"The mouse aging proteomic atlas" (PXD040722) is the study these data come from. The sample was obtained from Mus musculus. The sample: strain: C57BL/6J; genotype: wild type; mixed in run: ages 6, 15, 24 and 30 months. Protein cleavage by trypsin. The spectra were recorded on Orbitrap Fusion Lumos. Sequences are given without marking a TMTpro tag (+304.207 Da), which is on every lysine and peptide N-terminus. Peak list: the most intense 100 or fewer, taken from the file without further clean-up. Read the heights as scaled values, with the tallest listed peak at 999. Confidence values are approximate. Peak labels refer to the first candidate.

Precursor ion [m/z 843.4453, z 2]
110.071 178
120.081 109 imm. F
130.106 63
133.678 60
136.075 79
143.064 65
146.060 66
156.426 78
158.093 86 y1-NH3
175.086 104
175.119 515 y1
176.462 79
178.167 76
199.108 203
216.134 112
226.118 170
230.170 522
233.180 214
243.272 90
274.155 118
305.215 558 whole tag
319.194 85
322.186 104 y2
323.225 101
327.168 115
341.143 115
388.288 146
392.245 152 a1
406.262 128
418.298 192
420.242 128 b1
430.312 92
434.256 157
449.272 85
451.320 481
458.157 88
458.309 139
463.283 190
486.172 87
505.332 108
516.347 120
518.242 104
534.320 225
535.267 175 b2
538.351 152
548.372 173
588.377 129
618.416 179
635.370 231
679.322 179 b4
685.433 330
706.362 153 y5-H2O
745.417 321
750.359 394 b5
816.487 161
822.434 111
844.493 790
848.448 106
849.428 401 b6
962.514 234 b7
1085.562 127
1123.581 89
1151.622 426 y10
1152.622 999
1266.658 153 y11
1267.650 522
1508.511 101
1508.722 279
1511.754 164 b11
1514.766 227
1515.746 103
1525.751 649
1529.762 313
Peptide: DDGSAVIW[Oxidation]VTFR, probability 70%
Measured neutral mass: 1684.876 Da